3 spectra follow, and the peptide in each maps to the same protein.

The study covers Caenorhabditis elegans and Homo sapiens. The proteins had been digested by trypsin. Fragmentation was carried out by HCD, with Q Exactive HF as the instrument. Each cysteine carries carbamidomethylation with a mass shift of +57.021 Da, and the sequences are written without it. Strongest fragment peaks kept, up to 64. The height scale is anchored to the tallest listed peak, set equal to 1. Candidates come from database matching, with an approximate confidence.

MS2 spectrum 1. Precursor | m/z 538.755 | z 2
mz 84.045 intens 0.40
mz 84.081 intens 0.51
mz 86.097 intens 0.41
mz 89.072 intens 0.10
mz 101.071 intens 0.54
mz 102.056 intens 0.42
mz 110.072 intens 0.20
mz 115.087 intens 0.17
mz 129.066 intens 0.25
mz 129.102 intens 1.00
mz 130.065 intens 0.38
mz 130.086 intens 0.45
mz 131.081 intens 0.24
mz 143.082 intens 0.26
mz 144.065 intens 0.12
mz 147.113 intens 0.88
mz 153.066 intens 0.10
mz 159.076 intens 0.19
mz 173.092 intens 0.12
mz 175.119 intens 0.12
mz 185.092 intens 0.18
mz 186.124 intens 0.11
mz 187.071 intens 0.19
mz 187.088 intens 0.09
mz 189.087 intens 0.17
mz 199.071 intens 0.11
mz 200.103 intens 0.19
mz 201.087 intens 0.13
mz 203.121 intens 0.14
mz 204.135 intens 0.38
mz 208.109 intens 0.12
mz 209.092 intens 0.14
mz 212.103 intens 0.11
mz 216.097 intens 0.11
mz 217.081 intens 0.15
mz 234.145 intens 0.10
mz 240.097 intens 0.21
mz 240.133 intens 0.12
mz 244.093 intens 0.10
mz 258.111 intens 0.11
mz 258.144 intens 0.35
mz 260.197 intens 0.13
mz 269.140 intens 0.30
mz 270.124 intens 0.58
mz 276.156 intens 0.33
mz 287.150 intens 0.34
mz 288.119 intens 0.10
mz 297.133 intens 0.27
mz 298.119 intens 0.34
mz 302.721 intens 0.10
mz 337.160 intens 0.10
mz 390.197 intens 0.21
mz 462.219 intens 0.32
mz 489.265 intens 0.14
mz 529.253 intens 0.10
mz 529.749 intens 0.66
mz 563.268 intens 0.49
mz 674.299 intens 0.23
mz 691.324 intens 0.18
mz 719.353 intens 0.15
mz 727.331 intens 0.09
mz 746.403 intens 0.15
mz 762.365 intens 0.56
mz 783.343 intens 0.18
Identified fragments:
y1	147.113
y2	276.156
y4	462.219
y5	563.268
y6	691.324
y7	762.365
y1-18	129.102
y1-17	130.086
y2-18	258.144
y6-17	674.299
y6-18^2	337.160
b2-18	297.133
b2-17	298.119
b7-18	783.343
a1	101.071
a2	287.150
precursor-18^2	529.749
int(TGE)	288.119
immonium E-18	84.045
immonium K-17	84.081
immonium E	102.056
Best hit: QWAQTGEEK (99%)

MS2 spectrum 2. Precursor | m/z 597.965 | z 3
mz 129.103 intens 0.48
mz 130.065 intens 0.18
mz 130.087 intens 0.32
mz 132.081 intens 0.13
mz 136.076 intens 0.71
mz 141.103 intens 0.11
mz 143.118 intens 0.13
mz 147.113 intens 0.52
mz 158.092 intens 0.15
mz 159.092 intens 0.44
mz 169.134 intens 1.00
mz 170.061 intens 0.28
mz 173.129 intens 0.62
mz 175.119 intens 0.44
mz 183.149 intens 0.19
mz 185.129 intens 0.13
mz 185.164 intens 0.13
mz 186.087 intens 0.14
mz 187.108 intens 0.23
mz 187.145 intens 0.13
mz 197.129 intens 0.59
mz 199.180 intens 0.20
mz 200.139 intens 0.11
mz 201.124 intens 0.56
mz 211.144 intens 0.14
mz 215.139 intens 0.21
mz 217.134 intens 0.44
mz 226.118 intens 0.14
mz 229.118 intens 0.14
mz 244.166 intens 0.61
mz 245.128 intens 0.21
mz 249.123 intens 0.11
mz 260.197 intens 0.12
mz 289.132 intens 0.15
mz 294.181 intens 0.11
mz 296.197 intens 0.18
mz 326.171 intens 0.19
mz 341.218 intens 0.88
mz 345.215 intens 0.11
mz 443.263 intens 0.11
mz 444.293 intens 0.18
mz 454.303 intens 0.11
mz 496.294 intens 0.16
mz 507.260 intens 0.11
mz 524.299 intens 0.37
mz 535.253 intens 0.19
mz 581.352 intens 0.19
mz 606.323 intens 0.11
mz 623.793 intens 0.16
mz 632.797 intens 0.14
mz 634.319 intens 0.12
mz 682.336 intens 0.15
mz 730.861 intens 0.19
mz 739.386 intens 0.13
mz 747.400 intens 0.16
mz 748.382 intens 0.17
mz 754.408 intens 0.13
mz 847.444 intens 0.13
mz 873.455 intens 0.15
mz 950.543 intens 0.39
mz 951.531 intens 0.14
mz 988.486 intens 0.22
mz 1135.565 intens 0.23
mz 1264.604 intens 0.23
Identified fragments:
y1	175.119
y4	444.293
y5	581.352
y7	873.455
y8	988.486
y10	1264.604
y10^2	632.797
y11^2	682.336
y12^2	730.861
b2	201.124
y1-17	158.092
y10-18^2	623.793
a2	173.129
int(PVE)	326.171
immonium Y	136.076
Best hit: LSMPVEFDYEHGLVR (99%)

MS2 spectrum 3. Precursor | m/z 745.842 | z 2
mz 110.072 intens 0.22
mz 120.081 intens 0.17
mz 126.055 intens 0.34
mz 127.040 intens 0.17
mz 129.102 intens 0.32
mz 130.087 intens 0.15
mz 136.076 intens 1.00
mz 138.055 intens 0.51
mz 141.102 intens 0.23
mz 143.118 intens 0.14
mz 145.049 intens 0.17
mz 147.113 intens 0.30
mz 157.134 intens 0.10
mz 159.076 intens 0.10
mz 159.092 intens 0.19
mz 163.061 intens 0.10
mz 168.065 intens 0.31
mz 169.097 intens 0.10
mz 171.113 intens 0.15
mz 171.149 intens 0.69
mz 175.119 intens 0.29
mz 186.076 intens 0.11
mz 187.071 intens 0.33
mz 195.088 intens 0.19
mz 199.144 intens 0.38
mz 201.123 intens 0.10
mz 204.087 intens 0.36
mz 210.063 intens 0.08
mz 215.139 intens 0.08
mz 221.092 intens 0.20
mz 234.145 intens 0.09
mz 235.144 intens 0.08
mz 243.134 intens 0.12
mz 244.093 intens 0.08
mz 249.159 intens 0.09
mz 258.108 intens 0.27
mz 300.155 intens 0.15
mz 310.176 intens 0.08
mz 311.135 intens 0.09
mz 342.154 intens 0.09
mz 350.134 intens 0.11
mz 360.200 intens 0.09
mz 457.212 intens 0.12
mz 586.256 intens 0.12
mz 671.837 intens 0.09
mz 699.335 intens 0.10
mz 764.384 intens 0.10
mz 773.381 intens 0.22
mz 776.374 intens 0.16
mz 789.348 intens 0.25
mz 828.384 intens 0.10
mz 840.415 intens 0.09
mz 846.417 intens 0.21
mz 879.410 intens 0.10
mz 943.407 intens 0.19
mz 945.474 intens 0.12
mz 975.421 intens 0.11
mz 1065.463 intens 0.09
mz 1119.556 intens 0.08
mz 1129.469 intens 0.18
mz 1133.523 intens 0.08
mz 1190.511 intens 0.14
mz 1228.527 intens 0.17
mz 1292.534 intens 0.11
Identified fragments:
y1	147.113
y2	310.176
y3	457.212
y4	586.256
y5	699.335
y6	828.384
y7	943.407
y9	1129.469
y10	1292.534
b2	199.144
y1-18	129.102
y1-17	130.087
y6-64	764.384
y7-64	879.410
a2	171.149
int(YGE)	350.134
immonium Y	136.076
Best hit: VVYGEN[Deamidated]EIEM[Oxidation]YK (99%)

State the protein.
Vitellogenin-6 (vit-6, P18948, Caenorhabditis elegans).